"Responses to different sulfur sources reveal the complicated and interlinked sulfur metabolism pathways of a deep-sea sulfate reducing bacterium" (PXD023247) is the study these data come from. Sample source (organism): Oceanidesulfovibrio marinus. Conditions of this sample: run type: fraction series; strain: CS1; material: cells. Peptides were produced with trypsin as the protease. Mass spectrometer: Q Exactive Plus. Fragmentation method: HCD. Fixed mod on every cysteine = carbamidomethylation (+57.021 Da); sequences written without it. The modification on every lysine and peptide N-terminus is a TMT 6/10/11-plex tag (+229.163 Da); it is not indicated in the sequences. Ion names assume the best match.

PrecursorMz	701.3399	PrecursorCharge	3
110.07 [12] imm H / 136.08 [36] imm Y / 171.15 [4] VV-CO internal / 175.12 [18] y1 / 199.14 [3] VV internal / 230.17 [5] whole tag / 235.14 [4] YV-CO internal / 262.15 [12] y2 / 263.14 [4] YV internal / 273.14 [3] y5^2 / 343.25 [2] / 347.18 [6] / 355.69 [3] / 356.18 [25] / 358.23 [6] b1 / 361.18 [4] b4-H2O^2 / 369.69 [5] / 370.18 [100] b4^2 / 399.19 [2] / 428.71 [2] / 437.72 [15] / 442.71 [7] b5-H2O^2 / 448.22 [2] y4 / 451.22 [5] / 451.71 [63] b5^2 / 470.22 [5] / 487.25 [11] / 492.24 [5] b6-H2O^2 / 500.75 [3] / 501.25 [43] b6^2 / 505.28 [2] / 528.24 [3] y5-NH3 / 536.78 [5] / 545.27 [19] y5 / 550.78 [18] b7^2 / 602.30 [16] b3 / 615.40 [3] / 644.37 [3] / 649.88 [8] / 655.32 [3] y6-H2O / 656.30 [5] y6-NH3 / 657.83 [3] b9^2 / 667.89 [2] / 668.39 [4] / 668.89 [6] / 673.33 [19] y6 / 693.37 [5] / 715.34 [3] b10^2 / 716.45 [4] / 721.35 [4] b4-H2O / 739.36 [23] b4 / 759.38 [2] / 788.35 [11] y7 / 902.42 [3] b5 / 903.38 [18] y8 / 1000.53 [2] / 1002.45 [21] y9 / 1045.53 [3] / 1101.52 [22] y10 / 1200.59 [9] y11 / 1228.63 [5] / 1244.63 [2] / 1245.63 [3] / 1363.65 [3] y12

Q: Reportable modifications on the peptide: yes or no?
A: Yes. Mods: deamidation on N3.

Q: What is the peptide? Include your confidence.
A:
  QEN[+0.9840]HYVVVDDQPGESR [95%]

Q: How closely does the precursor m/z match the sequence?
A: Referenced to the computed m/z of 701.3378, the error is +3.0 ppm.